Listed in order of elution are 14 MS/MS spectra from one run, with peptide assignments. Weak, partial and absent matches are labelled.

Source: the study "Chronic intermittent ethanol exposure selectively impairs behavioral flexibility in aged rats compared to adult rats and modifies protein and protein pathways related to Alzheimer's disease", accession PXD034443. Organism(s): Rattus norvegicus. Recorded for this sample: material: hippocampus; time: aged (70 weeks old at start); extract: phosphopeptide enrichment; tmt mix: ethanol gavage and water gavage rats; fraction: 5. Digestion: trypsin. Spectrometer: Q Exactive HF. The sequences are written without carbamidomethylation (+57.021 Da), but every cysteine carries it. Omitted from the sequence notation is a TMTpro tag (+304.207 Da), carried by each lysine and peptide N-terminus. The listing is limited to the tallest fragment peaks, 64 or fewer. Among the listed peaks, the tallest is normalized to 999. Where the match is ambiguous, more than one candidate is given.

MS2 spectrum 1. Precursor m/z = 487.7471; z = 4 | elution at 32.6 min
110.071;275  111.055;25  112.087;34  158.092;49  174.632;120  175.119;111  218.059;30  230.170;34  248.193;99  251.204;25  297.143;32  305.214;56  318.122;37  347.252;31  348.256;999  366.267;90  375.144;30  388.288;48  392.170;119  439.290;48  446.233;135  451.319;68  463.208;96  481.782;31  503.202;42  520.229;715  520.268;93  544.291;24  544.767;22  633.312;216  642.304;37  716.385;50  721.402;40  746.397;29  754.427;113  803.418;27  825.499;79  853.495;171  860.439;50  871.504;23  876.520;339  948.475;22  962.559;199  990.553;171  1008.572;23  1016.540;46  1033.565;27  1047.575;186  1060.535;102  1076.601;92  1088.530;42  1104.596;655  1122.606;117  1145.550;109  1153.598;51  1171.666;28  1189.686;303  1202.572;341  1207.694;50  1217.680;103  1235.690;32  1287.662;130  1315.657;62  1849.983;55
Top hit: RSHS(ph)VHGGLLGAGCR
Certainty: fair
Not ruled out: RS(ph)HSVHGGLLGAGCR, speculative
The site of the modification is ambiguous.
Protein's organism: Rattus norvegicus
What each peak is (top candidate): 520.229: y(5) | 1104.596: b(8)-H3PO4 | 1202.572: b(8) | 110.071: imm. H | 633.312: y(6) | 1047.575: b(7)-H3PO4 | 990.553: b(6)-H3PO4 | 853.495: b(5)-H3PO4 | 1287.662: a(9) | 392.170: y(3) | 754.427: b(4)-H3PO4 | 175.119: y(1) | 1145.550: b(7) | 1217.680: b(9)-H3PO4 | 1060.535: a(6) | 463.208: y(4) | 1315.657: b(9) | 305.214: intact tag | 860.439: y(9) | 158.092: y(1)-NH3 | 503.202: y(5)-NH3 | 1088.530: b(6) | 318.122: y(2)-NH3 | 112.087: imm. R-NH3 | 218.059: GC internal | 375.144: y(3)-NH3 | 746.397: y(7) | 803.418: y(8) | 544.767: b(6)++

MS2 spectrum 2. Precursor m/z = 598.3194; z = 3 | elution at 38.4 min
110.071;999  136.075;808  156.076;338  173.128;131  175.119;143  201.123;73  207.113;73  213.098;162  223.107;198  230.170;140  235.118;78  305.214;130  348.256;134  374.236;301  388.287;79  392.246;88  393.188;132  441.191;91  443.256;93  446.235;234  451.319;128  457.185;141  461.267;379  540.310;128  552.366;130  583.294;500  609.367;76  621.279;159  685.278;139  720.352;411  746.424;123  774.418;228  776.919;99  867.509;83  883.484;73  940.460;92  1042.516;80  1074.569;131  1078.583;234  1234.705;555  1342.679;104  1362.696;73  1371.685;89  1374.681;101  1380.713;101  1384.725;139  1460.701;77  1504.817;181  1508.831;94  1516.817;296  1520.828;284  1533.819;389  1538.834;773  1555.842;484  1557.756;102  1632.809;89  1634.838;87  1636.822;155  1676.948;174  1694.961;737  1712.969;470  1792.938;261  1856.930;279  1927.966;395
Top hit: SS(ph)PNRSEVTK
Certainty: good
Not ruled out: -
Elemental formula: C60[13C]14H128N17[15N]4O27P
What each peak is: 1234.705: y(8) | 461.267: b(2)-H3PO4 | 1792.938: p | 305.214: intact tag | 552.366: y(2) | 451.319: y(1) | 392.246: b(1) | 867.509: y(5)

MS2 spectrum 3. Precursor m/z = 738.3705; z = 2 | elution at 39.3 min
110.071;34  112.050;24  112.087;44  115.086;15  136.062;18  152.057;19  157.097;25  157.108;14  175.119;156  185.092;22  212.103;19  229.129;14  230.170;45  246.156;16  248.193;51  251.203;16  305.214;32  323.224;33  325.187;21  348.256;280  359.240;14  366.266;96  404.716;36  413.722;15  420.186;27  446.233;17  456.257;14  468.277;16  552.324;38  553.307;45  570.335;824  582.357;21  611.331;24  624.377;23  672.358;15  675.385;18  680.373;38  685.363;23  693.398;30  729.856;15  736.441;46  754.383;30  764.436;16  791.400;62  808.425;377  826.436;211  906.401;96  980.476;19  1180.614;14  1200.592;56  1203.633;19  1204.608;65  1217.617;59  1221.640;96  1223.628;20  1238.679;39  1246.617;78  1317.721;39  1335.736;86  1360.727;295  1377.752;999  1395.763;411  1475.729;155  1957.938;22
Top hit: YRS(ph)DPNLAR
Certainty: firm
Not ruled out: -
Elemental formula: C54[13C]7H100N17[15N]2O21P
What each peak is: 570.335: y(5) | 808.425: b(4)-H3PO4 | 175.119: y(1) | 1475.729: p | 906.401: b(4) | 553.307: y(5)-NH3 | 112.087: imm. R-NH3 | 404.716: b(4)-H3PO4++ | 305.214: intact tag | 693.398: b(3)-H3PO4 | 754.383: y(7)-H3PO4 | 685.363: y(6) | 624.377: b(2) | 325.187: PNL internal | 1203.633: b(8)-H3PO4 | 468.277: b(1) | 246.156: y(2) | 729.856: p-NH3++ | 359.240: y(3) | 157.108: y(1)-H2O | 456.257: y(4)-NH3 | 229.129: y(2)-NH3

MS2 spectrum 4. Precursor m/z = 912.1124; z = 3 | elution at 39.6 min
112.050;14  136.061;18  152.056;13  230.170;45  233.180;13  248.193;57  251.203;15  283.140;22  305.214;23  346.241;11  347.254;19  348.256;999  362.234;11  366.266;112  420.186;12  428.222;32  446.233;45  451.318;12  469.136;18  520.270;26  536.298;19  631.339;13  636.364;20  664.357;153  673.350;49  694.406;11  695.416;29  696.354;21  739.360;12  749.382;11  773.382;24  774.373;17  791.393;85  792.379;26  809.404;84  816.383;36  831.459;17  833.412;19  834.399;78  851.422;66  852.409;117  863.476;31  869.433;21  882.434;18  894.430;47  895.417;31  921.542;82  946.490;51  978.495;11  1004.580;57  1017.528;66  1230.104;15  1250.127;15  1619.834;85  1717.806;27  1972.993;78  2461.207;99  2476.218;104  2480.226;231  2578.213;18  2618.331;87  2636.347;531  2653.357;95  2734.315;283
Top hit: GSSQPGQAPSAGTSDT(ph)AREGGK
Certainty: fair
Not ruled out: GSSQPGQAPSAGTS(ph)DTAREGGK, speculative; GSSQPGQAPS(ph)AGTSDTAREGGK, speculative
The site of the modification is ambiguous.
Protein's organism: Rattus norvegicus
What each peak is (top candidate): 2734.315: p | 664.357: b(4) | 1619.834: y(14)-H3PO4 | 921.542: y(6) | 1972.993: y(18)-H3PO4 | 1017.528: b(8) | 1004.580: y(7)-H3PO4 | 946.490: b(7) | 1717.806: y(14) | 305.214: intact tag | 636.364: a(4) | 536.298: b(3) | 451.318: y(1) | 362.234: b(1) | 694.406: y(4)

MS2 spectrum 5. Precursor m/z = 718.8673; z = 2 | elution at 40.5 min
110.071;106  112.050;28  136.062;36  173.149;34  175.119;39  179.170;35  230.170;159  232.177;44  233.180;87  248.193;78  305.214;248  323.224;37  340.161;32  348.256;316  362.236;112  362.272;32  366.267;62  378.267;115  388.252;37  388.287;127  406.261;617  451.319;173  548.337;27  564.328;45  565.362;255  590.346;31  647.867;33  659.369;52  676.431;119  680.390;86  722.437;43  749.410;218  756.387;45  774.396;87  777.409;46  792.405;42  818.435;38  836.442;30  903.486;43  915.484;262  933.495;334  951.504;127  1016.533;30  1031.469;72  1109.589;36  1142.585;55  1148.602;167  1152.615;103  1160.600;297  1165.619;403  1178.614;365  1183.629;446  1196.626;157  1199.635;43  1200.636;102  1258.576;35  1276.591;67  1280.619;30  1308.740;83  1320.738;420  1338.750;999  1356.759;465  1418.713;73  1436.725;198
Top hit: TPSS(ph)DNK
Certainty: firm
Not ruled out: -
Elemental formula: C45[13C]14H100N11[15N]4O23P
Protein's organism: Rattus norvegicus
What each peak is: 406.261: b(1) | 933.495: y(6)-H3PO4 | 565.362: y(2) | 305.214: intact tag | 749.410: y(4)-H3PO4 | 1436.725: p | 451.319: y(1) | 378.267: a(1) | 774.396: b(5)-H3PO4 | 680.390: y(3) | 1031.469: y(6) | 659.369: b(4)-H3PO4 | 590.346: b(3) | 836.442: y(5)-H3PO4 | 548.337: y(2)-NH3

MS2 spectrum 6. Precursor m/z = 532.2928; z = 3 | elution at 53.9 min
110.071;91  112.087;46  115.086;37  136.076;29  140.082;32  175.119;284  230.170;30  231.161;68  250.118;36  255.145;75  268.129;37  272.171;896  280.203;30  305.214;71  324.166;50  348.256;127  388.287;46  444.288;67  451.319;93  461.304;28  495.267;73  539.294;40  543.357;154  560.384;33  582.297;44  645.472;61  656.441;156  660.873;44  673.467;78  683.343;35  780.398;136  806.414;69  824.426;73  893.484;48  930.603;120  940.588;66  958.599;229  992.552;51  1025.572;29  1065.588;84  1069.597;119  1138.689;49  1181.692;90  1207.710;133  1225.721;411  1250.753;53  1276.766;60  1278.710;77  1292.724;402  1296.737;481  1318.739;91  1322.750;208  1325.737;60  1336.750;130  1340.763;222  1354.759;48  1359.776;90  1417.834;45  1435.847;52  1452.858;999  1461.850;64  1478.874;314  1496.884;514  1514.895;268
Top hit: RVLPTSPTS(ph)PR
Certainty: good
Not ruled out: -
Elemental formula: C60[13C]7H117N18[15N]2O22P
Protein's organism: Rattus norvegicus
What each peak is: 272.171: y(2) | 1225.721: b(9)-H3PO4 | 175.119: y(1) | 958.599: b(6) | 656.441: b(3)-NH3 | 543.357: b(2)-NH3 | 930.603: a(6) | 673.467: b(3) | 255.145: y(2)-NH3 | 824.426: y(8)-H3PO4 | 305.214: intact tag | 231.161: b(1)++ | 940.588: b(6)-H2O | 645.472: a(3) | 1138.689: b(8)-H2O | 112.087: imm. R-NH3 | 539.294: y(5)-H3PO4 | 560.384: b(2)

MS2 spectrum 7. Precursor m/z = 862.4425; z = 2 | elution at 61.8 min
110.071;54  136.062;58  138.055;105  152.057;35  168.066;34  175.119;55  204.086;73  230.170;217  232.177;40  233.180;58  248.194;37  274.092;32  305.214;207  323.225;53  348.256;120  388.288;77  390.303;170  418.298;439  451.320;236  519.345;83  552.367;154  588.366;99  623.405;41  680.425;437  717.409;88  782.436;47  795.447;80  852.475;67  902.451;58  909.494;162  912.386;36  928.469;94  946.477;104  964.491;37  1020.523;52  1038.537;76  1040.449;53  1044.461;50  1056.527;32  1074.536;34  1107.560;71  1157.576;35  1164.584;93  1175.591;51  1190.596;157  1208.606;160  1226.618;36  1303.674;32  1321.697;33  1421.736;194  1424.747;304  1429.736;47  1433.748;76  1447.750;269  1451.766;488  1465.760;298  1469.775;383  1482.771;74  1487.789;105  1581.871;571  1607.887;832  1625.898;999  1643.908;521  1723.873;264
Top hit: ITS(ph)EGGDGATK
Certainty: firm
Not ruled out: -
Elemental formula: C57[13C]14H121N14[15N]4O28P
Protein's organism: Rattus norvegicus
What each peak is: 418.298: b(1) | 680.425: y(4) | 1723.873: p | 451.320: y(1) | 305.214: intact tag | 390.303: a(1) | 909.494: y(7) | 1208.606: y(10)-H3PO4 | 552.367: y(2) | 946.477: b(7)-H3PO4 | 588.366: b(3)-H3PO4 | 717.409: b(4)-H3PO4 | 519.345: b(2) | 795.447: y(5) | 1038.537: y(8) | 1107.560: y(9)-H3PO4 | 852.475: y(6) | 1020.523: y(8)-H2O | 1175.591: b(10)-H3PO4 | 1044.461: b(7) | 623.405: y(3) | 1074.536: b(9)-H3PO4

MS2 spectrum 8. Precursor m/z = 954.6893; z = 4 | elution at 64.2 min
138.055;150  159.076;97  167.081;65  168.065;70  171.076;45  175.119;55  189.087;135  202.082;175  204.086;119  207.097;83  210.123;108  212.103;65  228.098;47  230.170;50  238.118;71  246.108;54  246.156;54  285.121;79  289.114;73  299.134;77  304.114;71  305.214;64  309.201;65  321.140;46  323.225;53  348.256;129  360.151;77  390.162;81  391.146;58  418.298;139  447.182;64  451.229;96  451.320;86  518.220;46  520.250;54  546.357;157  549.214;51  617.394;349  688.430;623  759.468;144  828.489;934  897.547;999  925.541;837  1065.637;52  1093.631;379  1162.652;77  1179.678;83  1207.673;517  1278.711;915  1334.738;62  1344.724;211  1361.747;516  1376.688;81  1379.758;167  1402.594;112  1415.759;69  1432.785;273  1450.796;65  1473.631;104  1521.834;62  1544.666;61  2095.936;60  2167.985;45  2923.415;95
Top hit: IQAAAS(ph)PPANATAASDTNAGDRGQTNNAASASASNST
Certainty: good
Not ruled out: -
Elemental formula: C142[13C]7H245N48[15N]2O65P
Protein's organism: Rattus norvegicus
What each peak is: 828.489: b(6)-H3PO4 | 1278.711: b(11)-H3PO4 | 925.541: b(7)-H3PO4 | 688.430: b(4) | 1207.673: b(10)-H3PO4 | 1093.631: b(9)-H3PO4 | 617.394: b(3) | 202.082: SN internal | 1379.758: b(12)-H3PO4 | 546.357: b(2) | 759.468: b(5) | 418.298: b(1) | 189.087: y(2)-H2O | 159.076: AS internal | 451.229: PPANA internal | 2923.415: b(28)-H3PO4 | 207.097: y(2) | 390.162: y(4)-H2O | 1376.688: b(11) | 360.151: SASN internal | 289.114: SNS internal | 304.114: y(3)-NH3 | 1450.796: b(13)-H3PO4 | 305.214: intact tag | 1521.834: b(14)-H3PO4 | 391.146: y(4)-NH3 | 246.108: SAS internal | 549.214: y(6)-NH3 | 228.098: SAS-H2O internal | 321.140: y(3)

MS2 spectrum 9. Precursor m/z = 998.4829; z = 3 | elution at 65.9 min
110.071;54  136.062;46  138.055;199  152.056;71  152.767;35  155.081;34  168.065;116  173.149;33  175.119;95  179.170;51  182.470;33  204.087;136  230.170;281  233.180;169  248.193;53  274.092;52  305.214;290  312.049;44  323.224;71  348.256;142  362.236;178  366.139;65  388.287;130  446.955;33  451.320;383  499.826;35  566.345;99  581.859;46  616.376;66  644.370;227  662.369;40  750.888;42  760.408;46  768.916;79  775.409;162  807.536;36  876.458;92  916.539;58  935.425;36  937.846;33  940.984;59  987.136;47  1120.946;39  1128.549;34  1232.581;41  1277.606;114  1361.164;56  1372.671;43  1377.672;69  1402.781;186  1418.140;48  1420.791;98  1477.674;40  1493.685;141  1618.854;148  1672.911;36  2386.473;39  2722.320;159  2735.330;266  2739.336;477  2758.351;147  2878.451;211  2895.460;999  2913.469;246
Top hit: GPGQMTTNADTDGDS(ph)YKDK
Certainty: good
Not ruled out: -
Elemental formula: C104[13C]21H201N26[15N]6O47PS
Protein's organism: Rattus norvegicus
What each peak is: 451.320: y(1) | 305.214: intact tag | 644.370: b(4) | 1402.781: y(7)-H3PO4 | 362.236: b(1) | 775.409: b(5) | 1618.854: y(9)-H3PO4 | 1493.685: b(12) | 1277.606: b(10) | 566.345: y(2) | 876.458: b(6) | 616.376: a(4) | 750.888: y(7)++ | 499.826: y(3)++

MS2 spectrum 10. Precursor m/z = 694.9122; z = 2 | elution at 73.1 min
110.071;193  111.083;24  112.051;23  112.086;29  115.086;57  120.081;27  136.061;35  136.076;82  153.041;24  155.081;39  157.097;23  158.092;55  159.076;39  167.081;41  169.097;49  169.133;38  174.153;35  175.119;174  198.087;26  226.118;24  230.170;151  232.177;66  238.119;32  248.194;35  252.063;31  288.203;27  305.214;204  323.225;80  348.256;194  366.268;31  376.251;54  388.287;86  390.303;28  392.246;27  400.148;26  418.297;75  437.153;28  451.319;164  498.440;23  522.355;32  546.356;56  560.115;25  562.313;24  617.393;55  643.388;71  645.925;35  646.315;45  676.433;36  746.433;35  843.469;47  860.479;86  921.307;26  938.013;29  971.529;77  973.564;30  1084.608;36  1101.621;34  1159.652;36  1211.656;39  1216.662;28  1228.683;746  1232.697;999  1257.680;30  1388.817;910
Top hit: LQAENLQLR
Certainty: good
Not ruled out: -
Elemental formula: C54[13C]7H106N16[15N]2O18
Protein's organism: Rattus norvegicus
What each peak is: 1388.817: p | 305.214: intact tag | 175.119: y(1) | 860.479: b(5) | 971.529: y(8) | 418.297: b(1) | 643.388: y(5) | 546.356: b(2) | 617.393: b(3) | 158.092: y(1)-NH3 | 843.469: y(7) | 746.433: b(4) | 1101.621: b(7) | 973.564: b(6) | 112.086: imm. R-NH3 | 390.303: a(1) | 288.203: y(2)

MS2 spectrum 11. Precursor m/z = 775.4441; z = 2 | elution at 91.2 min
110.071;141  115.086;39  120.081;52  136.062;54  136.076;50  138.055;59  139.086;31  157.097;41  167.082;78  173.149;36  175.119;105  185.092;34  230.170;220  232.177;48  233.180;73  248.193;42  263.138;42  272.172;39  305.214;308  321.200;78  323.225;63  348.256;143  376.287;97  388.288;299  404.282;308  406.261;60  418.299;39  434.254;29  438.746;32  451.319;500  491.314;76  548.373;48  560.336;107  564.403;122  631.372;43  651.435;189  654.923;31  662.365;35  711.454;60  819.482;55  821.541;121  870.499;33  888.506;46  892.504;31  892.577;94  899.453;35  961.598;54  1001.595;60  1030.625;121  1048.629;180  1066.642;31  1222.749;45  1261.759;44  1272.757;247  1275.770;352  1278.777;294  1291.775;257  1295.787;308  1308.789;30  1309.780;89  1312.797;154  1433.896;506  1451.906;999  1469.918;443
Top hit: VSS(ph)AGLSLK
Certainty: firm
Not ruled out: -
Elemental formula: C53[13C]14H119N12[15N]4O22P
Protein's organism: Rattus norvegicus
What each peak is: 451.319: y(1) | 404.282: b(1) | 305.214: intact tag | 651.435: y(3) | 1048.629: y(8)-H3PO4 | 564.403: y(2) | 821.541: y(5) | 560.336: b(3)-H3PO4 | 376.287: a(1) | 892.577: y(6) | 491.314: b(2) | 1001.595: b(8)-H3PO4 | 961.598: y(7)-H3PO4 | 888.506: b(7)-H3PO4 | 631.372: b(4)-H3PO4 | 899.453: b(6)

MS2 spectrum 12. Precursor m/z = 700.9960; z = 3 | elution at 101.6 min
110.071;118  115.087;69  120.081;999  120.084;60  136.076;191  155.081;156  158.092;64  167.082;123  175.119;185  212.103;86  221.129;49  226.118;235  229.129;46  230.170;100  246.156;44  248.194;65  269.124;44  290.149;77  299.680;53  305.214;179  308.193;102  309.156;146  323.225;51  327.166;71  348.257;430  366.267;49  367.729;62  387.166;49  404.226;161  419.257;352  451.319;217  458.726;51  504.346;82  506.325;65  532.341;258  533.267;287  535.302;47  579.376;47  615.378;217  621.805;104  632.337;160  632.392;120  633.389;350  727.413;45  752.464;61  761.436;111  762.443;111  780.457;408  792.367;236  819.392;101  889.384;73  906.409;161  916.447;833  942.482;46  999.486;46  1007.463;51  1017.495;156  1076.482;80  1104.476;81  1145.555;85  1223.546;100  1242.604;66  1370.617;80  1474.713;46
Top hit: NITFFS(ph)TNCVEGTAR
Certainty: good
Not ruled out: NITFFST(ph)NCVEGTAR, speculative
The site of the modification is ambiguous.
Elemental formula: C81[13C]7H139N22[15N]2O31PS
Protein's organism: Rattus norvegicus
What each peak is (top candidate): 120.081: imm. F | 780.457: b(4) | 419.257: b(1) | 633.389: b(3) | 533.267: y(5) | 532.341: b(2) | 792.367: y(7) | 615.378: b(3)-H2O | 175.119: y(1) | 305.214: intact tag | 906.409: y(8) | 404.226: y(4) | 632.337: y(6) | 762.443: b(4)-H2O | 1223.546: y(11)-H3PO4 | 504.346: a(2) | 1076.482: y(10)-H3PO4 | 1370.617: y(12)-H3PO4 | 889.384: y(8)-NH3 | 158.092: y(1)-NH3 | 752.464: a(4) | 1007.463: y(9) | 229.129: y(2)-NH3 | 246.156: y(2)

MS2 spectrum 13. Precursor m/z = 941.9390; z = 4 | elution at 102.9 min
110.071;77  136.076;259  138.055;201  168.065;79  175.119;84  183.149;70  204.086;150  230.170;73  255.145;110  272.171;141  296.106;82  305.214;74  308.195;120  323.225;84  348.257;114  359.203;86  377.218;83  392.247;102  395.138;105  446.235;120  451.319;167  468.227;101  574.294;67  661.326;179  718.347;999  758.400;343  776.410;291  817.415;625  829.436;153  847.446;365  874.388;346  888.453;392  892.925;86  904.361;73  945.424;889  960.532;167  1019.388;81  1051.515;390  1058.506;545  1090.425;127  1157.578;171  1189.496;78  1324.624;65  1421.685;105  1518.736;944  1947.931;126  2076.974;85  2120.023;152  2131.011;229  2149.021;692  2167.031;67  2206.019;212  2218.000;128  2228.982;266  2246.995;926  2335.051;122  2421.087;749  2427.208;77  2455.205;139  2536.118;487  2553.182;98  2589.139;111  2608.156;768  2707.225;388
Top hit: SS(ph)SLDALVADSEEEGRSEPPICYAVGSQSSPR
Certainty: tentative
Not ruled out: SSS(ph)LDALVADSEEEGRSEPPICYAVGSQSSPR, tentative; S(ph)SSLDALVADSEEEGRSEPPICYAVGSQSSPR, speculative
The site of the modification is ambiguous.
Protein's organism: Rattus norvegicus
What each peak is (top candidate): 718.347: y(7) | 1518.736: y(14) | 2246.995: b(18) | 945.424: b(6) | 2608.156: y(24) | 2149.021: b(18)-H3PO4 | 817.415: y(8) | 1058.506: b(7) | 888.453: y(9) | 1051.515: y(10) | 2707.225: y(25) | 847.446: b(6)-H3PO4 | 874.388: b(5) | 776.410: b(5)-H3PO4 | 2228.982: b(18)-H2O | 136.076: imm. Y | 2206.019: y(20) | 661.326: y(6) | 1157.578: b(8) | 960.532: b(7)-H3PO4 | 272.171: y(2) | 1947.931: y(18) | 2335.051: y(21) | 446.235: y(4) | 308.195: PPI internal | 255.145: y(2)-NH3 | 1421.685: y(13) | 395.138: CYA internal | 392.247: b(1) | 468.227: PPIC internal | 359.203: y(3) | 2076.974: y(19) | 175.119: y(1) | 305.214: intact tag | 574.294: y(5) | 1324.624: y(12)

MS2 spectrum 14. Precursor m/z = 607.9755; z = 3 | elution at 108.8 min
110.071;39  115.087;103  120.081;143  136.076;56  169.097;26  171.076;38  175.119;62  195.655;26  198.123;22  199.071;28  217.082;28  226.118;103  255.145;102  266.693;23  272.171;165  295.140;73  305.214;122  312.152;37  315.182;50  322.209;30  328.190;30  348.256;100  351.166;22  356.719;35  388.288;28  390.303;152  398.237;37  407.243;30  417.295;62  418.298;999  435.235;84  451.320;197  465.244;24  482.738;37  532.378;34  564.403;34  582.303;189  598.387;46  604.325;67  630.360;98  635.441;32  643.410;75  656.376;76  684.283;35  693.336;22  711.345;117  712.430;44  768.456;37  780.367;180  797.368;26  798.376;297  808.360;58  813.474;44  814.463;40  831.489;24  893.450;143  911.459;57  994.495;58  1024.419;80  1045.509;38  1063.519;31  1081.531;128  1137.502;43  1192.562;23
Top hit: IPQS(ph)TLSEFYPR
Certainty: fair
Not ruled out: IPQST(ph)LSEFYPR, speculative; IPQSTLS(ph)EFYPR, speculative
The site of the modification is ambiguous.
Protein's organism: Rattus norvegicus
What each peak is (top candidate): 418.298: b(1) | 798.376: y(6) | 582.303: y(4) | 780.367: y(6)-H2O | 272.171: y(2) | 390.303: a(1) | 120.081: imm. F | 893.450: b(5)-H2O | 1081.531: y(9)-H3PO4 | 305.214: intact tag | 711.345: y(5) | 226.118: PQ internal | 255.145: y(2)-NH3 | 435.235: y(3) | 643.410: b(3) | 175.119: y(1) | 994.495: y(8)-H2O | 911.459: b(5) | 136.076: imm. Y | 813.474: b(5)-H3PO4 | 712.430: b(4)-H3PO4 | 199.071: SE-H2O internal | 217.082: SE internal | 693.336: y(5)-H2O | 198.123: PQ-CO internal